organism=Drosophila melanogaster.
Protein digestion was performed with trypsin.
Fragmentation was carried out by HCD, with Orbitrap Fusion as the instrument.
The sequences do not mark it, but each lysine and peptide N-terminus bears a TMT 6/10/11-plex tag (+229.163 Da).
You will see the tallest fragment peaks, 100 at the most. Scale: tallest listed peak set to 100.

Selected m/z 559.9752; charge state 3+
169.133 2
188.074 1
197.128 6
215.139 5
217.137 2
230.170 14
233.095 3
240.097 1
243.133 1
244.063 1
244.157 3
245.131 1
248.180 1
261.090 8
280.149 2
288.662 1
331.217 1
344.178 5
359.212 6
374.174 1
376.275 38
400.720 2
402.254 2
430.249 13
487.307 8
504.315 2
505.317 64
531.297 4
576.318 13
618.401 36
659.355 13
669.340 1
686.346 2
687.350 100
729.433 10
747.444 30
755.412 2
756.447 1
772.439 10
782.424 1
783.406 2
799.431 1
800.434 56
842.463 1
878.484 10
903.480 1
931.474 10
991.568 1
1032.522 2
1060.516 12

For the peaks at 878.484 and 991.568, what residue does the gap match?
They sit 113.084 apart, and that matches leucine or isoleucine (L/I) (residue mass 113.084).

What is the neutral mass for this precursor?
1676.904 Da [(m/z − 1.00728) × 3].

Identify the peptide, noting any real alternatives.
1. EAEQLMEIEK - confident

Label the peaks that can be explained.
y1+ +K 376.275 | y2+ +E 505.317 | y3+ +I 618.401 | y4+ +E 747.444 | y5+ +M 878.484 | y6+ +L 991.568 | b1+ +E 359.212 | b2+ +A 430.249 | b4+ +EQ 687.350 | b5+ +L 800.434 | b6+ +M 931.474 | b7+ +E 1060.516 | y2-H2O+ 487.307 | y2-H2O++ 244.157 | y4-H2O+ 729.433 | b4-H2O+ 669.340 | b5-H2O+ 782.424 | b5-NH3+ 783.406 | a1+ 331.217 | a2+ 402.254 | a3+ 531.297 | a4+ 659.355 | a5+ 772.439 | a6+ 903.480 | a7+ 1032.522 | internal EI-CO 215.139 | internal LM-CO 217.137 | internal ME-CO 233.095 | internal EI 243.133 | internal LM 245.131 | internal ME 261.090 | internal LME 374.174 | tag ion 230.170

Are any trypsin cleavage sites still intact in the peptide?
None.

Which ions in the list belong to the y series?
y1, y2, y3, y4, y5 and y6.

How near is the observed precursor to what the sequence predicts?
m/z (calc) = 559.9760; error = -1.4 ppm.

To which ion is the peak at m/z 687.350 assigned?
The peak at m/z 687.350 is b4+: the first 4 residues (EAEQ), charge 1+.